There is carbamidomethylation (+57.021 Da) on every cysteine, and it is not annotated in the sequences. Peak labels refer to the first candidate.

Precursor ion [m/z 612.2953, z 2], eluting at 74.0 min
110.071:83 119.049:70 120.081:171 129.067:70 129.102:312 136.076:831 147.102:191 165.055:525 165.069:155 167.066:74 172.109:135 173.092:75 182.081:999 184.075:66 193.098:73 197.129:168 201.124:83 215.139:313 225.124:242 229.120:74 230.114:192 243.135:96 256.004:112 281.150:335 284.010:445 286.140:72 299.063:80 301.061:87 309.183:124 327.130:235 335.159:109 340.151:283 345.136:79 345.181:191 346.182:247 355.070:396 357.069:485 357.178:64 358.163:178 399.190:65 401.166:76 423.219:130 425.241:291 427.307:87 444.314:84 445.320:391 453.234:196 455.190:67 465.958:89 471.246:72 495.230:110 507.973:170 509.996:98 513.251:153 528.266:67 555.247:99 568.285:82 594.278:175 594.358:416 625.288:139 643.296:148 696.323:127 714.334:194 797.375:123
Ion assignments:
182.081 → y1 +Y
281.150 → y2 +V
696.323 → y6
243.135 → b2 +EL
358.163 → b3 +D
471.246 → b4 +I
528.266 → b5 +G
643.296 → b6 +D
714.334 → b7 +A
225.124 → b2-H2O
340.151 → b3-H2O
453.234 → b4-H2O
625.288 → b6-H2O
797.375 → b8-H2O
215.139 → a2
286.140 → internal-DIG
357.178 → internal-IGDA
401.166 → internal-DIGD
136.076 → imm. Y
Top candidate: ELDIGDATQVY, probability 0.99
Modifications: none | Formula: C53H82N12O21 | Mass error: +3.5 ppm | Bonds covered: 8 of 10 | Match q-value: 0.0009 | Source protein: tRNA-splicing endonuclease subunit Sen15 (TSEN15, Q8WW01) | Residues: 51-61

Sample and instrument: Origin (species): Homo sapiens. Experimental condition: strain: BT245; material: cells; genotype: H3K27M mutant (parental); health: diffuse midline glioma, H3K27-altered; treatment: untreated; medium: tumour stem medium; extract: HLA class I immunoprecipitation (W6/32). No protease digestion was performed before the peptides were measured. MS instrument: Orbitrap Exploris 480 | fragmentation: HCD.